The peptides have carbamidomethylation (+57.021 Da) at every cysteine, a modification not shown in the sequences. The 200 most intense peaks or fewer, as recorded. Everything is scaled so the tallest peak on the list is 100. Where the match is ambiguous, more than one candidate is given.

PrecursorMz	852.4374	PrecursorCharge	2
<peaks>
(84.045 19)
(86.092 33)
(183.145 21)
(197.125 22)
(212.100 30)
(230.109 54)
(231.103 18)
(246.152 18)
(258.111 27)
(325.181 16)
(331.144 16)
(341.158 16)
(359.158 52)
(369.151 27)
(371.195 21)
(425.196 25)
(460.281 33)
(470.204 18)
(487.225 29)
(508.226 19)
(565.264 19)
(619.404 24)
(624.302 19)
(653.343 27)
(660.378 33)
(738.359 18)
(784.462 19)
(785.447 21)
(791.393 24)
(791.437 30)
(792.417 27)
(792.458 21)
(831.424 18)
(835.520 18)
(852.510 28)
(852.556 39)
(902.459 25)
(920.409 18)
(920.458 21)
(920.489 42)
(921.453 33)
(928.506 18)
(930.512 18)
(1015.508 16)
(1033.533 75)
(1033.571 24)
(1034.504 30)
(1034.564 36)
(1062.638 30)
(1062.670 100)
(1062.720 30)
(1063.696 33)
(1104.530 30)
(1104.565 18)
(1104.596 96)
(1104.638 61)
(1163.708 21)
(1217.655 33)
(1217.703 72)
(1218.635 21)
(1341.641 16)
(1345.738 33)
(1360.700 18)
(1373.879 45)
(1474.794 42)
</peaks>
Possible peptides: {"TQEQLALEMAELTAR": 0.99}
Molecular formula: C71H122N20O26S
Precursor mass error: +2.5 ppm
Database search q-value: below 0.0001
Source protein: Moesin (MSN, P26038)
Residues: 413-427
Species: Homo sapiens
Measured neutral mass: 1702.860 Da
Identified fragments: 1033.533 -> y(9), 230.109 -> b(2), 359.158 -> b(3), 1345.738 -> y(12), 1217.655 -> y(11), 660.378 -> y(6), 460.281 -> y(4), 212.100 -> b(2)-H2O, 791.393 -> y(7), 371.195 -> int EQL, 920.458 -> y(8), 84.045 -> Imm-E-H2O, 1104.565 -> y(10), 246.152 -> y(2), 1015.508 -> y(9)-H2O

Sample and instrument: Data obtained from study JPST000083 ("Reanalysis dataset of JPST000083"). Species of origin: Homo sapiens. Sample conditions: strain: 414C2 induced pluripotent stem cell line; material: cells. Cleaved with trypsin. The experiment used TripleTOF 5600 as its mass spectrometer.